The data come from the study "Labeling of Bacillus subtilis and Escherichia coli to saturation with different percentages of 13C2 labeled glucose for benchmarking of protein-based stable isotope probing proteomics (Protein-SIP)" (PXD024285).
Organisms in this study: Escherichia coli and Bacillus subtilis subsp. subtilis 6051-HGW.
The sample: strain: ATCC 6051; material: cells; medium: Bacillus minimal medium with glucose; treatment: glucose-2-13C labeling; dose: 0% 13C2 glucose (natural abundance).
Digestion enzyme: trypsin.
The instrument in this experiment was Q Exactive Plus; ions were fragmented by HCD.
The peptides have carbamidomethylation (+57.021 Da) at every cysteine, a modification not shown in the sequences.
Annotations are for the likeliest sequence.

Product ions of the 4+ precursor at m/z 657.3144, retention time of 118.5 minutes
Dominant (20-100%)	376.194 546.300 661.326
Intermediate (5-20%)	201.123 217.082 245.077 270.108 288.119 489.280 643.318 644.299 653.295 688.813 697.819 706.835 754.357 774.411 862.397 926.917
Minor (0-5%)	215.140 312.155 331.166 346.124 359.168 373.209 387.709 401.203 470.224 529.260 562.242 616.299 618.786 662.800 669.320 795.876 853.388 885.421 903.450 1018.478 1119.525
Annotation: 376.194 = y3+; 489.280 = y4+; 546.300 = y5+; 661.326 = y6+; 331.166 = y6++; 774.411 = y7+; 387.709 = y7++; 903.450 = y8+; 1018.478 = y9+; 1119.525 = y10+; 885.421 = y16++; 288.119 = b3+; 401.203 = b4+; 529.260 = b5+; 616.299 = b6+; 359.168 = y3-NH3+; 643.318 = y6-H2O+; 644.299 = y6-NH3+; 270.108 = b3-H2O+; 373.209 = a4+; 201.123 = int. SI; 215.140 = int. LT; 217.082 = int. TD; 245.077 = int. DE; 346.124 = int. TDE
Best match: ATDLQSIQDEISALTDEIDGISNR, carrying a sodium ion in place of a proton (+21.982 Da) at an undetermined site, probability 0.90
Source protein: Flagellin (hag, P02968); Protein's organism: Bacillus subtilis